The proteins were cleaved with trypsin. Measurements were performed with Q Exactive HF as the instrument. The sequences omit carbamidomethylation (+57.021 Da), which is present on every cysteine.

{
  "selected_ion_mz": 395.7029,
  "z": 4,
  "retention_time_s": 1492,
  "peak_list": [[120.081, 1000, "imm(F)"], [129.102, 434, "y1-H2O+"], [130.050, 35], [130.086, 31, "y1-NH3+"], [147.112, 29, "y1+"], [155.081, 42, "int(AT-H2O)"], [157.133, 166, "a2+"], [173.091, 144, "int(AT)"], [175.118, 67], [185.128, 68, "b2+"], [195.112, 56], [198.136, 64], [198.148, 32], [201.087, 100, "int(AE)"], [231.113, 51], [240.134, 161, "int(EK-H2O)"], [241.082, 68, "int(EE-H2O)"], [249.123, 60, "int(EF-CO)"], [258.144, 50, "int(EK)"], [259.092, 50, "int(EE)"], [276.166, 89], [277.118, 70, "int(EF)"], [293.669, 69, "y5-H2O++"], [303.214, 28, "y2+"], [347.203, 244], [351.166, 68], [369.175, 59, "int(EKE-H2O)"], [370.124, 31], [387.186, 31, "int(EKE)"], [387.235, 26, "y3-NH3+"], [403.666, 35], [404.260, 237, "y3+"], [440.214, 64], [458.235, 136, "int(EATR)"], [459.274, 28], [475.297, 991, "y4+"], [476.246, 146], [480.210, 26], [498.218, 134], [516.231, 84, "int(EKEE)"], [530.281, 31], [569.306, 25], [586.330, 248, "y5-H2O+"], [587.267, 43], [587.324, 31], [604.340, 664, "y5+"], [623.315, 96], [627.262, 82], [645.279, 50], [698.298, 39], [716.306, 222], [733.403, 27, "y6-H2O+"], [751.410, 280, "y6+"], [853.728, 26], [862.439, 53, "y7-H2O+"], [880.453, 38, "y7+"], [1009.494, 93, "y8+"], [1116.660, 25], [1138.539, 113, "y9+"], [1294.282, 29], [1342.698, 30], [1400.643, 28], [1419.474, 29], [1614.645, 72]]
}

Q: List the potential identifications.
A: {"LAEKEEEFEATRK": "99%"}

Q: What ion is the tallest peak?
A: Peak m/z 120.081 -> imm(F): the immonium ion of phenylalanine.

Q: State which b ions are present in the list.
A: b2.